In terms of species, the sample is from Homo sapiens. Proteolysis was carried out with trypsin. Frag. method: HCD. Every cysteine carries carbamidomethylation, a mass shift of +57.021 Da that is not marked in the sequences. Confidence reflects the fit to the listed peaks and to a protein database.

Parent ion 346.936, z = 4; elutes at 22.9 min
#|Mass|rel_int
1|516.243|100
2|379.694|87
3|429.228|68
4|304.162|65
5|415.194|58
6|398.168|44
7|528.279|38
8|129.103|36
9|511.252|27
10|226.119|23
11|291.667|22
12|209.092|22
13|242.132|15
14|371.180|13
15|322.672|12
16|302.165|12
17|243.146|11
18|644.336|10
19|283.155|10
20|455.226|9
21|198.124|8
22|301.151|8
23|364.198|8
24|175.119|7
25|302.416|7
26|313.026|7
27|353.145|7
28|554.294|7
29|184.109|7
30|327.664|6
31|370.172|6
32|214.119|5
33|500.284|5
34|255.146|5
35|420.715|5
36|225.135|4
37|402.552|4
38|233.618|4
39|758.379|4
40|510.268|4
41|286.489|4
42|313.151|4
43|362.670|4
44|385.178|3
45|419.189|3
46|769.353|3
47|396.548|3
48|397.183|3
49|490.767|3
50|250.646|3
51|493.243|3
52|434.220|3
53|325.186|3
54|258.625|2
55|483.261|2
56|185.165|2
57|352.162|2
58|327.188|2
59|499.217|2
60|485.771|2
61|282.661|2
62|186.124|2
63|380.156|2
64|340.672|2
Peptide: KGDNLVNKPDER
Est. probability: 99%
Other contenders: none close
Modifications: none | Formula: C57H97N19O21 | Theoretical neutral mass: 1383.7106 Da | Share of listed intensity explained: 69% | Bonds covered: 10 of 11 | Protein match: DNA-binding protein RFXANK (RFXANK, O14593) | Protein positions: 112-123 | Residues the ladder does not order: K1-G2
Identified fragments: 175.119 [y1] | 186.124 [b2] | 214.119 [internal-VN] | 243.146 [internal-NK] | 258.625 [y4²⁺] | 286.489 [y7³⁺] | 301.151 [b3] | 304.162 [y2] | 322.672 [y5²⁺] | 371.180 [y6-NH3²⁺] | 379.694 [y6²⁺] | 397.183 [b4-H2O] | 398.168 [b4-NH3] | 415.194 [b4] | 419.189 [y3] | 420.715 [y7-NH3²⁺] | 429.228 [y7²⁺] | 455.226 [internal-NKPD] | 485.771 [y8²⁺] | 499.217 [y4-NH3] | 500.284 [a5] | 510.268 [b5-H2O] | 511.252 [b5-NH3] | 516.243 [y4] | 528.279 [b5] | 644.336 [y5] | 758.379 [y6]